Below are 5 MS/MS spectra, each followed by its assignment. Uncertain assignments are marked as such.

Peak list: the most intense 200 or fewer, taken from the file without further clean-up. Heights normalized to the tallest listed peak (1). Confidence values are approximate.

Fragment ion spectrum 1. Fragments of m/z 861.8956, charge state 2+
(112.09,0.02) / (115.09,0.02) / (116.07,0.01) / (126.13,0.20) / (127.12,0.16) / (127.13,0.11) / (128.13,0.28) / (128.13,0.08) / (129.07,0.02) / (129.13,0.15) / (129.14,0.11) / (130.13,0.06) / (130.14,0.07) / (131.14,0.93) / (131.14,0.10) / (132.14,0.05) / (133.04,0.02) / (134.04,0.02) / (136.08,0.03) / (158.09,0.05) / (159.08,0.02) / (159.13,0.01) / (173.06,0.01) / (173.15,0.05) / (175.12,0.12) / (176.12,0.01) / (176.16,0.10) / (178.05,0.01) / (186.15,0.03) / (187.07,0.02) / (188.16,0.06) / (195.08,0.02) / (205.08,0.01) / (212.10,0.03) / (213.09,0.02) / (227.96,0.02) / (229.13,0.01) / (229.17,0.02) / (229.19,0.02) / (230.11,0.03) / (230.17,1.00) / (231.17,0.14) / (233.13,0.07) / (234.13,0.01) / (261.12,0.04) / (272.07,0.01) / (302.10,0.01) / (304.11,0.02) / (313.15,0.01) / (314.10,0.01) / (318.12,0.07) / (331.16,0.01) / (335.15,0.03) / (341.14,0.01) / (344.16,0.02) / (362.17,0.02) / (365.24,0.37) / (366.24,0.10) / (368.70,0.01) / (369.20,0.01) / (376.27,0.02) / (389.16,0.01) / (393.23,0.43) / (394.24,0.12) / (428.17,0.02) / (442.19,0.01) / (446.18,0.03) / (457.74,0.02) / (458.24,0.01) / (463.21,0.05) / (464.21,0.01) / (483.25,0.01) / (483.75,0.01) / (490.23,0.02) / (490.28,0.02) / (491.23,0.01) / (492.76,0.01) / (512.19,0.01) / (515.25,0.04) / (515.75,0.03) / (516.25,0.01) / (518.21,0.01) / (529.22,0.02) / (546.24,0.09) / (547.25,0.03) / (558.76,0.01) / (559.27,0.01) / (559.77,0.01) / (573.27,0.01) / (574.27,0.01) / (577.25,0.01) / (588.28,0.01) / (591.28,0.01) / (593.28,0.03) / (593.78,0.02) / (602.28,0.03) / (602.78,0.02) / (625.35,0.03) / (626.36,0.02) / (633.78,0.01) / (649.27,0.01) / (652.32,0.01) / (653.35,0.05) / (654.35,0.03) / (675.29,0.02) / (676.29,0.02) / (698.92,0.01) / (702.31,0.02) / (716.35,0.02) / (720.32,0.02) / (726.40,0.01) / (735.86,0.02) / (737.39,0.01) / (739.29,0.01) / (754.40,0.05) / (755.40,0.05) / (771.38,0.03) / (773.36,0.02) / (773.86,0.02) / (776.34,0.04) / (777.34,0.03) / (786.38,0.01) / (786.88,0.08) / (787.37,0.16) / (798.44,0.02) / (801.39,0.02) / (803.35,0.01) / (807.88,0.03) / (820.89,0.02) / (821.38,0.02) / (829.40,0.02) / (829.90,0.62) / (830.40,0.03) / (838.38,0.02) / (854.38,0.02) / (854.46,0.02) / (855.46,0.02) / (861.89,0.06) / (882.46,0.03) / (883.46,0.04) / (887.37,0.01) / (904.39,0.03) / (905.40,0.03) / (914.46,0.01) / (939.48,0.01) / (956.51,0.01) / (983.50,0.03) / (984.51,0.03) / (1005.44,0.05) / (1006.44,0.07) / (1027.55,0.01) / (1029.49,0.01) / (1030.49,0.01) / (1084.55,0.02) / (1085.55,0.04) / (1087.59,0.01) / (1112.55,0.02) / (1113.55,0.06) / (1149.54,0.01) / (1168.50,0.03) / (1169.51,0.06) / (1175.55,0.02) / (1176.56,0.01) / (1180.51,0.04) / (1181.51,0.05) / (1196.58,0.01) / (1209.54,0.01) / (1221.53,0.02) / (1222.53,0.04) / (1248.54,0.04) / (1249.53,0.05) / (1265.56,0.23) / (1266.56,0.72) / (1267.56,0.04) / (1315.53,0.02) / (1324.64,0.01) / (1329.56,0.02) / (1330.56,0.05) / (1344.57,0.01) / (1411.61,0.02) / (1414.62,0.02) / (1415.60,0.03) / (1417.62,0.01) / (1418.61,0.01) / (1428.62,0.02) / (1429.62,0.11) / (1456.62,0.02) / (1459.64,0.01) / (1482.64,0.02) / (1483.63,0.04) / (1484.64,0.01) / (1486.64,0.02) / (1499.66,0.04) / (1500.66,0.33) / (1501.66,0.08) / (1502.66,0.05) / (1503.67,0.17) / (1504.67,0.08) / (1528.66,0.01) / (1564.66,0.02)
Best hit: (tmt)-YPYTQTEM(ox)QC(cam)R via the M+1 peak [firm, 99%]
Cleavages seen: 10 of 10
Protein match: LD36817p (CtsL2, Q7K0S6)
Species: Drosophila melanogaster
Residues the ladder does not order: none
What each peak is: 175.12 = y(1)+, 335.15 = y(2)+, 463.21 = y(3)+, 739.29 = y(5)+, 1329.56 = y(10)+, 393.23 = b(1)+, 490.28 = b(2)+, 653.35 = b(3)+, 754.40 = b(4)+, 882.46 = b(5)+, 983.50 = b(6)+, 1112.55 = b(7)+, 158.09 = y(1)-NH3+, 318.12 = y(2)-NH3+, 446.18 = y(3)-NH3+, 546.24 = y(4)-CH4SO+, 675.29 = y(5)-CH4SO+, 776.34 = y(6)-CH4SO+, 904.39 = y(7)-CH4SO+, 1005.44 = y(8)-CH4SO+, 1168.50 = y(9)-CH4SO+, 1265.56 = y(10)-CH4SO+, 365.24 = a(1)+, 625.35 = a(3)+, 726.40 = a(4)+, 854.46 = a(5)+, 1084.55 = a(7)+, 829.40 = parent-CH4SO++, 313.15 = internal TQT-H2O, 331.16 = internal TQT, 344.16 = internal PYT-H2O, 362.17 = internal PYT, 490.23 = internal PYTQ, 591.28 = internal PYTQT, 720.32 = internal PYTQTE, 112.09 = immonium R-NH3, 133.04 = immonium C(cam), 136.08 = immonium Y, 230.17 = tag ion, 126.13 = reporter ion, 127.12 = reporter ion, 127.13 = reporter ion, 128.13 = reporter ion, 128.13 = reporter ion, 129.13 = reporter ion, 129.14 = reporter ion, 130.13 = reporter ion, 130.14 = reporter ion, 131.14 = reporter ion, 131.14 = reporter ion, 132.14 = reporter ion 13C, 176.12 = y(1)+ 13C, 231.17 = tag ion 13C, 366.24 = a(1)+ 13C, 394.24 = b(1)+ 13C, 464.21 = y(3)+ 13C, 491.23 = internal PYTQ 13C, 547.25 = y(4)-CH4SO+ 13C, 626.36 = a(3)+ 13C, 654.35 = b(3)+ 13C, 676.29 = y(5)-CH4SO+ 13C, 755.40 = b(4)+ 13C, 777.34 = y(6)-CH4SO+ 13C, 829.90 = parent-CH4SO++ 13C, 830.40 = parent-CH4SO++ 13C2, 855.46 = a(5)+ 13C, 883.46 = b(5)+ 13C, 905.40 = y(7)-CH4SO+ 13C, 984.51 = b(6)+ 13C, 1006.44 = y(8)-CH4SO+ 13C, 1085.55 = a(7)+ 13C, 1113.55 = b(7)+ 13C, 1169.51 = y(9)-CH4SO+ 13C, 1266.56 = y(10)-CH4SO+ 13C, 1267.56 = y(10)-CH4SO+ 13C2, 1330.56 = y(10)+ 13C

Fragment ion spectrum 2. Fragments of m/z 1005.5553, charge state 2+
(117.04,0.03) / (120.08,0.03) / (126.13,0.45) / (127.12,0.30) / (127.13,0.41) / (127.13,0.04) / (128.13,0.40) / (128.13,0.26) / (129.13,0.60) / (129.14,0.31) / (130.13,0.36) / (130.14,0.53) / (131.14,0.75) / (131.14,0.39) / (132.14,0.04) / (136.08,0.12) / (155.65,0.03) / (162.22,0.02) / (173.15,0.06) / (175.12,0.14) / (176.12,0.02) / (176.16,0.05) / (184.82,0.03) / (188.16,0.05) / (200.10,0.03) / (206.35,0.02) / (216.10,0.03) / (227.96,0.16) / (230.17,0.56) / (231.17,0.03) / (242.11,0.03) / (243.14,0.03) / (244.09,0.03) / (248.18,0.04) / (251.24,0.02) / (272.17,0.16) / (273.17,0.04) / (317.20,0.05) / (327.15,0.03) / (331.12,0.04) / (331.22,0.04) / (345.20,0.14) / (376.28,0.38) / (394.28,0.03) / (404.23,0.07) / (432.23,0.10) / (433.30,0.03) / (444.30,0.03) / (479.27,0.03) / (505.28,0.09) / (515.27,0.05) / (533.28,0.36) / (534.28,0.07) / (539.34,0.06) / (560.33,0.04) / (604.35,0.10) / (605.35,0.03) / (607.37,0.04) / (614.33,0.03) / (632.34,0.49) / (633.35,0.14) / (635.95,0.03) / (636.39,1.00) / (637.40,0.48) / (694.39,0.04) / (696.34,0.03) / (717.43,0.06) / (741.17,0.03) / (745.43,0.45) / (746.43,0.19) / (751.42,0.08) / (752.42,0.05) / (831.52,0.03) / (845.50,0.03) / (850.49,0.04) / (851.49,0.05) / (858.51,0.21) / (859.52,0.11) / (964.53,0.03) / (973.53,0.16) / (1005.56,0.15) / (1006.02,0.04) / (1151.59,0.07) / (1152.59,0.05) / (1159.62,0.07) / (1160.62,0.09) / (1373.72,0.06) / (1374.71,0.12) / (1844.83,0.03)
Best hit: (tmt)-DSTVIIWDVDPYK(tmt) via the M+1 peak [firm, 99%]
Cleavages seen: 11 of 12
Protein match: WD repeat-containing protein 26 homolog (CG7611, Q7K0L4)
Species: Drosophila melanogaster
Residues the ladder does not order: W7-D8
What each peak is: 376.28 = y(1)+, 539.34 = y(2)+, 636.39 = y(3)+, 751.42 = y(4)+, 850.49 = y(5)+, 1151.59 = y(7)+, 345.20 = b(1)+, 432.23 = b(2)+, 533.28 = b(3)+, 632.34 = b(4)+, 745.43 = b(5)+, 858.51 = b(6)+, 1159.62 = b(8)+, 1373.72 = b(10)+, 515.27 = b(3)-H2O+, 614.33 = b(4)-H2O+, 317.20 = a(1)+, 404.23 = a(2)+, 505.28 = a(3)+, 604.35 = a(4)+, 717.43 = a(5)+, 136.08 = immonium Y, 230.17 = tag ion, 126.13 = reporter ion, 127.12 = reporter ion, 127.13 = reporter ion, 127.13 = reporter ion, 128.13 = reporter ion, 128.13 = reporter ion, 129.13 = reporter ion, 129.14 = reporter ion, 130.13 = reporter ion, 130.14 = reporter ion, 131.14 = reporter ion, 131.14 = reporter ion, 132.14 = reporter ion 13C, 231.17 = tag ion 13C, 534.28 = b(3)+ 13C, 605.35 = a(4)+ 13C, 633.35 = b(4)+ 13C, 637.40 = y(3)+ 13C, 746.43 = b(5)+ 13C, 752.42 = y(4)+ 13C, 851.49 = y(5)+ 13C, 859.52 = b(6)+ 13C, 1152.59 = y(7)+ 13C, 1160.62 = b(8)+ 13C

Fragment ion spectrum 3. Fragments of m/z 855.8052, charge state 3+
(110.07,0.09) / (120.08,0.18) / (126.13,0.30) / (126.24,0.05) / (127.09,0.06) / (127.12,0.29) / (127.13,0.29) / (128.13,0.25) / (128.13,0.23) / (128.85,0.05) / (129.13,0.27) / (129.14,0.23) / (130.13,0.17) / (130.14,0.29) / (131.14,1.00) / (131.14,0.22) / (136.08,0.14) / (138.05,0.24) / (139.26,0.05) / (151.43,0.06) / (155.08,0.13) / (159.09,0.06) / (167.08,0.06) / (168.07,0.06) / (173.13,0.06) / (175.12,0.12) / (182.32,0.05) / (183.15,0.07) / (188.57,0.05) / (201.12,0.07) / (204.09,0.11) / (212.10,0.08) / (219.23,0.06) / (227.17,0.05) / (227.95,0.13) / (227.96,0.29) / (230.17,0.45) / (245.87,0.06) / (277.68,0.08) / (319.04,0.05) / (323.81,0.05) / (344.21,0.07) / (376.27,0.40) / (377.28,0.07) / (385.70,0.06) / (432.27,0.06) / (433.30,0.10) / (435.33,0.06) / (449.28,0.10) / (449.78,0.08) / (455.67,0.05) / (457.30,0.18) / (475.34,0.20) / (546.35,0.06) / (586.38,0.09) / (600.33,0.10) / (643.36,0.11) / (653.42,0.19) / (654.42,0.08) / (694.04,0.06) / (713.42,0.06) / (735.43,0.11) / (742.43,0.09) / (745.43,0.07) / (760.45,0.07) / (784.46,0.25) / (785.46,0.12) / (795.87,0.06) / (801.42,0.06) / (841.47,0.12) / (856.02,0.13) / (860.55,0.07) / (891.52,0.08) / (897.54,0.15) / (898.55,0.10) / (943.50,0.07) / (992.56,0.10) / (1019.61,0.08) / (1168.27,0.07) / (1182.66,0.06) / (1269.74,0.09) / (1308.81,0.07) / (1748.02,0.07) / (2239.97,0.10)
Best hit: (tmt)-NIPVMLMSTVQETGVMEVK(tmt) via the M+1 peak [firm, 99%]
Cleavages seen: 10 of 18
Residues the ladder does not order: P3-V4, M7-E12, G14-V15, M16-E17
What each peak is: 376.27 = y(1)+, 475.34 = y(2)+, 735.43 = y(4)+, 891.52 = y(6)+, 992.56 = y(7)+, 344.21 = b(1)+, 457.30 = b(2)+, 653.42 = b(4)+, 784.46 = b(5)+, 897.54 = b(6)+, 586.38 = y(3)-H2O+, 230.17 = tag ion, 126.13 = reporter ion, 127.12 = reporter ion, 127.13 = reporter ion, 128.13 = reporter ion, 128.13 = reporter ion, 129.13 = reporter ion, 129.14 = reporter ion, 130.13 = reporter ion, 130.14 = reporter ion, 131.14 = reporter ion, 131.14 = reporter ion, 377.28 = y(1)+ 13C, 654.42 = b(4)+ 13C, 785.46 = b(5)+ 13C, 898.55 = b(6)+ 13C

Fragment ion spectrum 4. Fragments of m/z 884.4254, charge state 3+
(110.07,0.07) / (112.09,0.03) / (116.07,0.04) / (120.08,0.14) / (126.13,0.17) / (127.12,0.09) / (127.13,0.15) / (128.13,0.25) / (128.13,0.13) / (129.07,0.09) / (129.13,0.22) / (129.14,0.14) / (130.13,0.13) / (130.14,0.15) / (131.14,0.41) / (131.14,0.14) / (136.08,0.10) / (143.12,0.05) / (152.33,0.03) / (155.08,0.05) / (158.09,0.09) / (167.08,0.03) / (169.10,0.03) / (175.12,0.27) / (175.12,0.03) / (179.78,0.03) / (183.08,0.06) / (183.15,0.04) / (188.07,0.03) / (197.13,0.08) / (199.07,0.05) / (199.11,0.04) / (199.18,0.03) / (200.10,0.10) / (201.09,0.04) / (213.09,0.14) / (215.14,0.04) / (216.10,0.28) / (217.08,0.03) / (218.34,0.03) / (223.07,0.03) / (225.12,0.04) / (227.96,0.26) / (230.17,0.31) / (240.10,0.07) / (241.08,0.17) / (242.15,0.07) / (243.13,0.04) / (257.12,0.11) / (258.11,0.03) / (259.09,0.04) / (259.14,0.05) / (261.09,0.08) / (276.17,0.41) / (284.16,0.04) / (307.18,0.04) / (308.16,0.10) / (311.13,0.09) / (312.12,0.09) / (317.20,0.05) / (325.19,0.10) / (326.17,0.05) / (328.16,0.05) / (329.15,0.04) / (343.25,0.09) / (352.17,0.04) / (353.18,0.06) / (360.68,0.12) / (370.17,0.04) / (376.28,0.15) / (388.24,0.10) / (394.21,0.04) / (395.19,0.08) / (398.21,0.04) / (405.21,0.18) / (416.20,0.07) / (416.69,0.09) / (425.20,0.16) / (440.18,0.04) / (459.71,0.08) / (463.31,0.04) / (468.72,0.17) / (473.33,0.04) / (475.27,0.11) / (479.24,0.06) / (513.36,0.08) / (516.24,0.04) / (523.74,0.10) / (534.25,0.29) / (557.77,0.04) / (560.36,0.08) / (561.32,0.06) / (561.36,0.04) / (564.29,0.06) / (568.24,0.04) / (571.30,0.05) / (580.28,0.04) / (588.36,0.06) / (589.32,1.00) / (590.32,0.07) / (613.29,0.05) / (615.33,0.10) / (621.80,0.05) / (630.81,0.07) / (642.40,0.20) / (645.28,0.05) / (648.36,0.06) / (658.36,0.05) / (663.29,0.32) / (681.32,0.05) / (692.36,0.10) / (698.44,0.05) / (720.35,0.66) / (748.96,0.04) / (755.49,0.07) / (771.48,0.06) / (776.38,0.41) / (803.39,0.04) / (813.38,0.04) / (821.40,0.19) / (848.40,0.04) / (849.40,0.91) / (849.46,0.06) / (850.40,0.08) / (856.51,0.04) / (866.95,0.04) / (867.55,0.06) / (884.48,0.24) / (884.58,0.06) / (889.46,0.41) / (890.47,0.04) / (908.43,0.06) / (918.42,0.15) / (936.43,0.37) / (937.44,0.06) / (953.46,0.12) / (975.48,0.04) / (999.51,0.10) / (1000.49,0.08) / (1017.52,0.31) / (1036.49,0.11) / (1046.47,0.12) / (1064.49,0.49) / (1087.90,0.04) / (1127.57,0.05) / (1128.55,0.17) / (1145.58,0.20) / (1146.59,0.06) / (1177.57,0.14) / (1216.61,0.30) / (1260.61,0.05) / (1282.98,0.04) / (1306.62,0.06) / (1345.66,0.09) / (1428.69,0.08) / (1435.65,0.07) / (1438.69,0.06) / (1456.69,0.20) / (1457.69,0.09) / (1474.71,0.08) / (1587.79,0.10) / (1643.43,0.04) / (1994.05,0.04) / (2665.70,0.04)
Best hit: (tmt)-SASNMESQLT(fo)EAQQLLEEETR [good, 90%]
Mass error: -1.9 ppm
Cleavages seen: 20 of 20
Residues the ladder does not order: none
What each peak is: 175.12 = y(1)+, 276.17 = y(2)+, 405.21 = y(3)+, 534.25 = y(4)+, 663.29 = y(5)+, 776.38 = y(6)+, 889.46 = y(7)+, 1017.52 = y(8)+, 1145.58 = y(9)+, 1216.61 = y(10)+, 1345.66 = y(11)+, 1474.71 = y(12)+, 1587.79 = y(13)+, 317.20 = b(1)+, 388.24 = b(2)+, 475.27 = b(3)+, 589.32 = b(4)+, 720.35 = b(5)+, 849.40 = b(6)+, 936.43 = b(7)+, 1064.49 = b(8)+, 1177.57 = b(9)+, 1306.62 = b(10)+, 1435.65 = b(11)+, 158.09 = y(1)-NH3+, 259.14 = y(2)-NH3+, 516.24 = y(4)-H2O+, 645.28 = y(5)-H2O+, 999.51 = y(8)-H2O+, 1000.49 = y(8)-NH3+, 1127.57 = y(9)-H2O+, 1128.55 = y(9)-NH3+, 564.29 = y(9)-H2O++, 1456.69 = y(12)-H2O+, 571.30 = b(4)-H2O+, 918.42 = b(7)-H2O+, 1046.47 = b(8)-H2O+, 561.32 = a(4)+, 692.36 = a(5)+, 821.40 = a(6)+, 908.43 = a(7)+, 1036.49 = a(8)+, 183.08 = internal EA-H2O, 199.07 = internal ES-H2O, 200.10 = internal AQ, 201.09 = internal EA, 215.14 = internal LT(fo)-CO, 216.10 = internal SQ, 217.08 = internal ES, 225.12 = internal LT(fo)-H2O, 241.08 = internal T(fo)E-H2O, 242.15 = internal QL, 243.13 = internal LT(fo), 257.12 = internal QQ, 259.09 = internal T(fo)E, 261.09 = internal ME, 311.13 = internal EAQ-H2O, 328.16 = internal AQQ, 329.15 = internal EAQ, 112.09 = immonium R-NH3, 230.17 = tag ion, 126.13 = reporter ion, 127.12 = reporter ion, 127.13 = reporter ion, 128.13 = reporter ion, 128.13 = reporter ion, 129.13 = reporter ion, 129.14 = reporter ion, 130.13 = reporter ion, 130.14 = reporter ion, 131.14 = reporter ion, 131.14 = reporter ion, 590.32 = b(4)+ 13C, 850.40 = b(6)+ 13C, 890.47 = y(7)+ 13C, 937.44 = b(7)+ 13C, 1146.59 = y(9)+ 13C, 1457.69 = y(12)-H2O+ 13C

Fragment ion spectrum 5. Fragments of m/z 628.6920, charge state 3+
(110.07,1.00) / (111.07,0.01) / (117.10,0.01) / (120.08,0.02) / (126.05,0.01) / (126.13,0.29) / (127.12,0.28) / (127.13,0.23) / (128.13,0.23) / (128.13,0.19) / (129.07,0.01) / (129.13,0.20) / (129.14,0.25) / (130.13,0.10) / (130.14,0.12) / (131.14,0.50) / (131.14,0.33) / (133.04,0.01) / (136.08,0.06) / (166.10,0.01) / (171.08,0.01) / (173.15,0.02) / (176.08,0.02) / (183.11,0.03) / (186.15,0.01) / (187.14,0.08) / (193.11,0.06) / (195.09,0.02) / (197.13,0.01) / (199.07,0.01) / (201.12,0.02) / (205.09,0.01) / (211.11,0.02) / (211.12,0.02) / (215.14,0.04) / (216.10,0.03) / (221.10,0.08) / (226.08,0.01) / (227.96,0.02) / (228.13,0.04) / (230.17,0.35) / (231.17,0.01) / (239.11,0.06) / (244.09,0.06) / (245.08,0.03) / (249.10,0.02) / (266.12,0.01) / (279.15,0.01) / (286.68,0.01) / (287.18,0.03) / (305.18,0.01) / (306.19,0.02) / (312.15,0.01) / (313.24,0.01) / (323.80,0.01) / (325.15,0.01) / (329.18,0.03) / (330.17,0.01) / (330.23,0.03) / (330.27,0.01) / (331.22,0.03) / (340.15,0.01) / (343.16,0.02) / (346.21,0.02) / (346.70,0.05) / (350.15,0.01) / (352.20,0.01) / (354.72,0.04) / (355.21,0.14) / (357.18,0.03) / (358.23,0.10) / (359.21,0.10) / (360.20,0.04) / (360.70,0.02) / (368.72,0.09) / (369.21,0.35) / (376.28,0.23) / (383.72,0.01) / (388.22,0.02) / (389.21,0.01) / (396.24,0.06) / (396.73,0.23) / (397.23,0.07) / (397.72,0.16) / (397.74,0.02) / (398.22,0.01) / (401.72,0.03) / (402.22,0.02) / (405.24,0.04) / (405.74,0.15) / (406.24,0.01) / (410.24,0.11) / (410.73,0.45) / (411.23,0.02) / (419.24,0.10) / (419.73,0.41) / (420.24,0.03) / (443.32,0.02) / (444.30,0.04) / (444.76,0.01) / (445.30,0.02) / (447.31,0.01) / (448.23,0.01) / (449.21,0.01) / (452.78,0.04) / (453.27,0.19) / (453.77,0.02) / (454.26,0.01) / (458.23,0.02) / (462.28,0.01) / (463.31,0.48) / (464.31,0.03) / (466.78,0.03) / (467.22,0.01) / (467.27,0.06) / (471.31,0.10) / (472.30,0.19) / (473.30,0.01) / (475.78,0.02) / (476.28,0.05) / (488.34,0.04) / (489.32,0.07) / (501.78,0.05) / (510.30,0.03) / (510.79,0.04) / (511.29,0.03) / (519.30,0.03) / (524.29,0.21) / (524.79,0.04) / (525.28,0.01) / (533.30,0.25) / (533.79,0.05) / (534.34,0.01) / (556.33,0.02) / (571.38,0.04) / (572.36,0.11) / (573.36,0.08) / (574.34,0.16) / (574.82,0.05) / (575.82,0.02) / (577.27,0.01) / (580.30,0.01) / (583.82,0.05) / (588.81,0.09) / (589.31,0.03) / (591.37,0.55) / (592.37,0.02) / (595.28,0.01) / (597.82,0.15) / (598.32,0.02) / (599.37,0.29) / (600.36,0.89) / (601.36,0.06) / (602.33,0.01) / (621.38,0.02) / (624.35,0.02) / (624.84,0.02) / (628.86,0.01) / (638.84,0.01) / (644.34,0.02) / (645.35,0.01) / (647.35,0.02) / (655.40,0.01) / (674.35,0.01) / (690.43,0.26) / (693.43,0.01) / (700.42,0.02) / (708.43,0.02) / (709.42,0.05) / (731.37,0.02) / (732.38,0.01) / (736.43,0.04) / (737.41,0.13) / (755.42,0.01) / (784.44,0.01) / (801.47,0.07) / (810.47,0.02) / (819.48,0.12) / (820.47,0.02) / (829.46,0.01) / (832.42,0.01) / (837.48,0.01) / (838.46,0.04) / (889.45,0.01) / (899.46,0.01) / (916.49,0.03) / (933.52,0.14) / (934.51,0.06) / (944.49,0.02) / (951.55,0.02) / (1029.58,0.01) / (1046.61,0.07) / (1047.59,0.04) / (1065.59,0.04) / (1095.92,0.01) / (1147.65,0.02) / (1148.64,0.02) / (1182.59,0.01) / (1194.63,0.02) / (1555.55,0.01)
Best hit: (tmt)-Q(deam)LQHTLNEVQSK(tmt) [tentative, 60%]; (tmt)-QLQ(deam)HTLNEVQSK(tmt) [speculative, 30%]
The fragments leave the site open.
What each peak is under the best match: 376.28 = y(1)+, 463.31 = y(2)+, 591.37 = y(3)+, 690.43 = y(4)+, 819.48 = y(5)+, 410.24 = y(5)++, 933.52 = y(6)+, 1046.61 = y(7)+, 1147.65 = y(8)+, 359.21 = b(1)+, 472.30 = b(2)+, 600.36 = b(3)+, 737.41 = b(4)+, 369.21 = b(4)++, 838.46 = b(5)+, 419.73 = b(5)++, 951.55 = b(6)+, 476.28 = b(6)++, 1065.59 = b(7)+, 533.30 = b(7)++, 1194.63 = b(8)+, 597.82 = b(8)++, 647.35 = b(9)++, 445.30 = y(2)-H2O+, 573.36 = y(3)-H2O+, 287.18 = y(3)-H2O++, 801.47 = y(5)-H2O+, 401.72 = y(5)-NH3++, 916.49 = y(6)-NH3+, 1029.58 = y(7)-NH3+, 360.20 = b(4)-H2O++, 360.70 = b(4)-NH3++, 410.73 = b(5)-H2O++, 1047.59 = b(7)-H2O+, 524.29 = b(7)-H2O++, 524.79 = b(7)-NH3++, 588.81 = b(8)-H2O++, 589.31 = b(8)-NH3++, 638.84 = b(9)-NH3++, 331.22 = a(1)+, 444.30 = a(2)+, 572.36 = a(3)+, 709.42 = a(4)+, 810.47 = a(5)+, 187.14 = internal TL-CO, 197.13 = internal TL-H2O, 211.12 = internal HT-CO, 215.14 = internal TL, 216.10 = internal QS, 221.10 = internal HT-H2O, 226.08 = internal NE-H2O, 228.13 = internal LN, 239.11 = internal HT, 244.09 = internal NE, 266.12 = internal QH, 325.15 = internal NEV-H2O, 329.18 = internal TLN, 343.16 = internal NEV, 352.20 = internal HTL, 357.18 = internal LNE, 458.23 = internal TLNE, 110.07 = immonium H, 230.17 = tag ion, 126.13 = reporter ion, 127.12 = reporter ion, 127.13 = reporter ion, 128.13 = reporter ion, 128.13 = reporter ion, 129.13 = reporter ion, 129.14 = reporter ion, 130.13 = reporter ion, 130.14 = reporter ion, 131.14 = reporter ion, 131.14 = reporter ion, 111.07 = immonium H 13C, 231.17 = tag ion 13C, 411.23 = b(5)-H2O++ 13C, 420.24 = b(5)++ 13C, 464.31 = y(2)+ 13C, 473.30 = b(2)+ 13C, 592.37 = y(3)+ 13C, 598.32 = b(8)++ 13C, 601.36 = b(3)+ 13C

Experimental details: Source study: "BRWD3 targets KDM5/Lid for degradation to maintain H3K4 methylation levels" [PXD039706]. The biological source of the sample is Drosophila melanogaster. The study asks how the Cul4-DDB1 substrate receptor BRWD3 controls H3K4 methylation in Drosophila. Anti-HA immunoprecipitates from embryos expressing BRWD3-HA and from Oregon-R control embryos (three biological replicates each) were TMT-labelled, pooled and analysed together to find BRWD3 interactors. Recorded for this sample: material: embryos; time: 18-24 h after egg laying; extract: anti-HA immunoprecipitation; mixed conditions: BRWD3-HA IP and Oregon-R control IP, 3 replicates each. The sample was digested using trypsin. The instrument in this experiment was Orbitrap Fusion; ions were fragmented by HCD.